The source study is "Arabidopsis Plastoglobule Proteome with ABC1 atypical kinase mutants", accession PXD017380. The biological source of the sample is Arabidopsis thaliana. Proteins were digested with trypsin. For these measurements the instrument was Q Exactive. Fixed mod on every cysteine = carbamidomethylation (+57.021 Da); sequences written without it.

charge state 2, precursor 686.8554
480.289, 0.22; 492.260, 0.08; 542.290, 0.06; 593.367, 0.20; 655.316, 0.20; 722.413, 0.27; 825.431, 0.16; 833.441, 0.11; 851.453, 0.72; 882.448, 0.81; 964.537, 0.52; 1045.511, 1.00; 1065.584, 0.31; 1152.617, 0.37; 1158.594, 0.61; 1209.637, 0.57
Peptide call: YGSTLEELGLYK, very high, 99%
Modified residues: none
Precursor mass error: +2.9 ppm
Intensity explained: 49%
Bonds covered: 7 of 11
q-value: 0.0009
Neutral mass: 1371.696 Da
Specificity: one end was not made by the enzyme
Order not shown by the fragments: L8-K12
Fragment annotation: [(593.367, "y5"), (722.413, "y6"), (851.453, "y7"), (964.537, "y8"), (1065.584, "y9"), (1152.617, "y10"), (1209.637, "y11"), (833.441, "y7-H2O")]